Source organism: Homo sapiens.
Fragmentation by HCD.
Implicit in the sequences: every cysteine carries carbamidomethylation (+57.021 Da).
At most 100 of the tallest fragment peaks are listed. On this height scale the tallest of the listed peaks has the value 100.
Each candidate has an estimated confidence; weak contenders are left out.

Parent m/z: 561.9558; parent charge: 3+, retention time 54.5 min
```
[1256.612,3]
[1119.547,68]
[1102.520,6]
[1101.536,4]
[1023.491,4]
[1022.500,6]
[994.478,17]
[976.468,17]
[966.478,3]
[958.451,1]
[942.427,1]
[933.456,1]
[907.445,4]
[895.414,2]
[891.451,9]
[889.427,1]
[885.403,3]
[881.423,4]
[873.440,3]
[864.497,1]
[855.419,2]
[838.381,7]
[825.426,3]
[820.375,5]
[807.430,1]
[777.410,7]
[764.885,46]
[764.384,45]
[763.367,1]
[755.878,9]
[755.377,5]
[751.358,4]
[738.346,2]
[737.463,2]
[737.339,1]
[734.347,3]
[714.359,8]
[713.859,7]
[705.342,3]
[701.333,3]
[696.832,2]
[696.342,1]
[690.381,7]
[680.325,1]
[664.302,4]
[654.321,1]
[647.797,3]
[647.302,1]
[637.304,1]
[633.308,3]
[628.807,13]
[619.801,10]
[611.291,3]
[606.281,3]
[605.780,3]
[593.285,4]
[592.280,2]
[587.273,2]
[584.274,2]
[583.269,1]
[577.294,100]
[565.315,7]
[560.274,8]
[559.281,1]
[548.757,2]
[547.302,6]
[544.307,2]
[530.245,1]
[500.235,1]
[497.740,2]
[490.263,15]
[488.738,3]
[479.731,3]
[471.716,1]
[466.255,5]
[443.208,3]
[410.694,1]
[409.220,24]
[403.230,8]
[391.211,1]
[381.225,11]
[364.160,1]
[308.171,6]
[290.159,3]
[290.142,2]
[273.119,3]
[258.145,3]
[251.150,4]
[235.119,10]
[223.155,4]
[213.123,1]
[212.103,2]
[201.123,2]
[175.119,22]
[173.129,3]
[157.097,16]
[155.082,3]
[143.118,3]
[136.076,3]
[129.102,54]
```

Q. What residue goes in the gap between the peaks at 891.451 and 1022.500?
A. They sit 131.049 apart, and that matches methionine (M) (residue mass 131.040).

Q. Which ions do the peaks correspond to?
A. 175.119: y1, 403.230: y3, 490.263: y4, 577.294: y5, 690.381: y6, 777.410: y7, 891.451: y8, 1022.500: y9, 1119.547: y10, 560.274: y10²⁺, 1256.612: y11, 628.807: y11²⁺, 713.859: y13²⁺, 764.384: y14²⁺, 157.097: b2, 258.145: b3, 565.315: b6, 907.445: b9, 994.478: b10, 497.740: b10²⁺, 755.377: b15²⁺, 273.119: y2-NH3, 559.281: y5-H2O, 873.440: y8-H2O, 1101.536: y10-H2O, 1102.520: y10-NH3, 619.801: y11-H2O²⁺, 705.342: y13-NH3²⁺, 547.302: b6-H2O, 889.427: b9-H2O, 976.468: b10-H2O, 488.738: b10-H2O²⁺, 129.102: a2, 966.478: a10, 173.129: internal VT-CO, 201.123: internal VT, 223.155: internal IH-CO, 235.119: internal HP, 251.150: internal IH, 308.171: internal GIH, 409.220: internal TGIH, 714.359: y13²⁺ isotope, 755.878: b15²⁺ isotope, 764.885: y14²⁺ isotope

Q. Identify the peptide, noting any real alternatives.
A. GVTGIHPMNSISSLDR
Certainty: very high, 99%

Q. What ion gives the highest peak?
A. The m/z 577.294 peak is y5, meaning the last 5 residues (SSLDR), charge 1+.

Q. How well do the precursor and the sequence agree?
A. Calc. m/z 561.9543, error +2.7 ppm.

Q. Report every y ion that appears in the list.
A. y1, y3, y4, y5, y6, y7, y8, y9, y10, y11, y13 and y14.

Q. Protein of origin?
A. Autism susceptibility gene 2 protein (AUTS2, Q8WXX7), residues 1027 to 1042.